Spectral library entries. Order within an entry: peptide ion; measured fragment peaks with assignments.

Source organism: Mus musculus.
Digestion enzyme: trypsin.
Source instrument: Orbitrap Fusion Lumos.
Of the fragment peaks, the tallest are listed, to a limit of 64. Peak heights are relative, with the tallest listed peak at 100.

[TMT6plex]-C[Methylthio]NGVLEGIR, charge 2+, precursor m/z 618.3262
BEGIN PEAKS
(102.055,8) imm(E)
(110.071,5)
(115.087,5)
(116.071,6)
(120.081,5)
(143.118,10)
(158.092,19) y1-NH3
(173.150,4)
(175.119,61) y1
(178.324,14)
(230.170,68) cleaved tag
(243.134,7) LE internal
(254.150,4)
(271.177,10) y2-NH3
(273.213,16)
(288.203,4) y2
(300.156,7) LEG internal
(310.188,4)
(328.198,17) y3-NH3
(345.225,80) y3
(351.172,12) a1
(376.276,24)
(379.167,16) b1
(381.696,7)
(446.218,4)
(457.241,7) y4-NH3
(465.215,6) a2
(474.267,6) y4
(493.210,14) b2
(550.232,31) b3
(556.835,19)
(565.786,4)
(570.325,6) y5-NH3
(578.339,14)
(587.352,11) y5
(597.315,8)
(609.320,19) parent-H2O++
(609.813,29) parent-NH3++
(621.305,30) a4
(633.310,5)
(633.561,7)
(633.812,7)
(649.300,100) b4
(671.393,4)
(686.421,4) y6
(734.388,6) a5
(743.441,19) y7
(762.384,65) b5
(797.451,12)
(840.457,6) y8-NH3
(857.484,32) y8
(863.432,15) a6
(891.427,75) b6
(948.448,91) b7
(998.542,4)
(1006.480,37)
(1033.536,12) a8
(1060.494,8)
(1061.527,11) b8
(1063.502,9)
(1077.517,68)
(1078.517,97)
(1080.527,65)
(1081.525,77)
END PEAKS
ID confidence: 99%

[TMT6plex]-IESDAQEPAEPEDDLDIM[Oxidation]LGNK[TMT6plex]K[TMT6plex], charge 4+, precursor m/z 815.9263
BEGIN PEAKS
(102.055,14) imm(E)
(120.081,13)
(141.102,21)
(169.097,30)
(227.102,16)
(230.170,92) cleaved tag
(240.098,11)
(241.082,19)
(258.108,15)
(298.140,40) EPA internal
(330.270,11)
(342.129,11) PED internal
(343.254,16) b1
(364.728,12)
(373.199,10)
(376.276,83) y1
(428.758,16)
(457.156,14) PEDD internal
(470.758,15)
(471.349,31)
(472.297,11) b2
(473.328,17)
(478.292,14)
(505.318,31)
(550.863,17)
(568.187,10)
(593.318,15)
(600.391,44)
(607.405,16) y7-CH4SO++
(634.360,45)
(639.403,16) y7++
(674.355,91) b4
(685.266,16) PEDDLD internal
(696.918,12) y8++
(721.962,12)
(728.450,26)
(745.392,56) b5
(753.960,14)
(762.419,11)
(763.404,47)
(773.475,18)
(779.474,11)
(783.771,17)
(836.988,16)
(845.456,14) a6
(856.506,25)
(868.985,15)
(873.450,58) b6
(876.485,19)
(904.598,17) y4
(949.534,44) y13-CH4SO++
(950.035,63) y13-CH4SO++ isotope
(955.575,16)
(963.515,20)
(974.498,20) a7
(981.531,36) y13++
(982.034,63) y13++ isotope
(1002.492,100) b7
(1020.539,67)
(1098.601,10)
(1100.719,11) y6-CH4SO
(1131.581,12)
(1149.582,23)
(1185.629,18)
END PEAKS
ID confidence: 99%

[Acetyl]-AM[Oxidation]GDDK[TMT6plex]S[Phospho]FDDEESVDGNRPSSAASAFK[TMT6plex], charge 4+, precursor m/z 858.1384
BEGIN PEAKS
(120.081,19) imm(F)
(197.092,11) b2-CH4SO
(205.064,6) M[Oxidation]G internal
(230.170,40) cleaved tag
(245.077,6) DE internal
(259.092,7) EE internal
(261.090,49) b2
(318.112,5) b3
(320.091,9) M[Oxidation]GD internal
(376.276,68) y1
(396.691,5)
(433.139,5) b4
(435.118,7) M[Oxidation]GDD internal
(490.738,5)
(523.344,100) y2
(562.250,6)
(586.775,5)
(594.381,27) y3
(619.764,7)
(644.288,7)
(676.287,7) b10-H3PO4++
(681.413,38) y4
(684.285,6)
(689.383,7)
(702.383,6) y12-H2O++
(708.809,9)
(711.388,91) y12++
(714.362,8)
(752.450,16) y5
(759.896,5) y13-H2O++
(768.902,81) y13++
(777.466,5)
(793.476,7)
(804.409,14)
(809.430,5) y14-H2O++
(818.435,44) y14++
(833.434,6)
(841.428,6) b6-CH4SO
(852.947,6) y15-H2O++
(861.951,77) y15++
(905.424,11) b6
(917.466,14) y16-H2O++
(919.434,11)
(925.411,6)
(926.472,29) y16++
(928.801,5)
(929.132,13)
(961.469,5)
(967.140,8)
(973.479,6)
(974.445,9) b7-H3PO4
(976.456,9)
(981.987,10) y17-H2O++
(990.994,21) y17++
(1018.493,7)
(1024.489,16)
(1039.504,6) y18-H2O++
(1048.504,20) y18++
(1091.484,15)
(1094.603,17) y9
(1097.513,5) y19-NH3++
(1106.020,16) y19++
(1121.510,8) b8-H3PO4
(1172.539,5)
END PEAKS
ID confidence: 99%